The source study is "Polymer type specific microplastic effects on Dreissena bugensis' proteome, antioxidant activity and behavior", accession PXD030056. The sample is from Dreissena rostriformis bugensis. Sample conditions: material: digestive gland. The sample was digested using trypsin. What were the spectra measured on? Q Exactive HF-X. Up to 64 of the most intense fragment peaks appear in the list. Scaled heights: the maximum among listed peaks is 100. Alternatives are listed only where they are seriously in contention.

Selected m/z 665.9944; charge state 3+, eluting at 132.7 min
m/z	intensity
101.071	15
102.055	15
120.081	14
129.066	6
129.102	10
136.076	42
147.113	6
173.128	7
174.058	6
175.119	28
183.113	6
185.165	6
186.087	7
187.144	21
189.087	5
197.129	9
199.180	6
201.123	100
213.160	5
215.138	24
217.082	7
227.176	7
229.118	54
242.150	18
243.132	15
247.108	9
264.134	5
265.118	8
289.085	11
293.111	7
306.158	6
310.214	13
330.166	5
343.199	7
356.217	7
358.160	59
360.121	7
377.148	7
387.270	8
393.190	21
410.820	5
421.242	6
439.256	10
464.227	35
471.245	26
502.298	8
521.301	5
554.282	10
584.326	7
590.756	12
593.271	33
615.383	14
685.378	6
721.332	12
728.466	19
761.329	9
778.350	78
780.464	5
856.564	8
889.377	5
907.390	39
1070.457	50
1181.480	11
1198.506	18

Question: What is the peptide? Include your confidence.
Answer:
#1 DIELLTIQYEGQEASMR (99%)

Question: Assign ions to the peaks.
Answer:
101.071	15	imm Q
102.055	15	imm E
120.081	14	unassigned
129.066	6	unassigned
129.102	10	unassigned
136.076	42	imm Y
147.113	6	unassigned
173.128	7	unassigned
174.058	6	unassigned
175.119	28	y1
183.113	6	unassigned
185.165	6	unassigned
186.087	7	internal-GQ
187.144	21	internal-LT-CO
189.087	5	unassigned
197.129	9	internal-LT-H2O
199.180	6	internal-LL-CO
201.123	100	a2
213.160	5	unassigned
215.138	24	internal-LT
217.082	7	unassigned
227.176	7	internal-LL
229.118	54	b2
242.150	18	internal-IQ
243.132	15	internal-IE
247.108	9	unassigned
264.134	5	unassigned
265.118	8	internal-YE-CO
289.085	11	unassigned
293.111	7	internal-YE
306.158	6	y2
310.214	13	unassigned
330.166	5	a3
343.199	7	internal-TIQ
356.217	7	internal-IEL
358.160	59	b3
360.121	7	unassigned
377.148	7	unassigned
387.270	8	unassigned
393.190	21	y3
410.820	5	unassigned
421.242	6	unassigned
439.256	10	unassigned
464.227	35	y4
471.245	26	b4
502.298	8	unassigned
521.301	5	unassigned
554.282	10	unassigned
584.326	7	b5
590.756	12	y10-H2O++
593.271	33	y5
615.383	14	unassigned
685.378	6	b6
721.332	12	y6
728.466	19	unassigned
761.329	9	y7-NH3
778.350	78	y7
780.464	5	unassigned
856.564	8	unassigned
889.377	5	y8-H2O
907.390	39	y8
1070.457	50	y9
1181.480	11	y10-NH3
1198.506	18	y10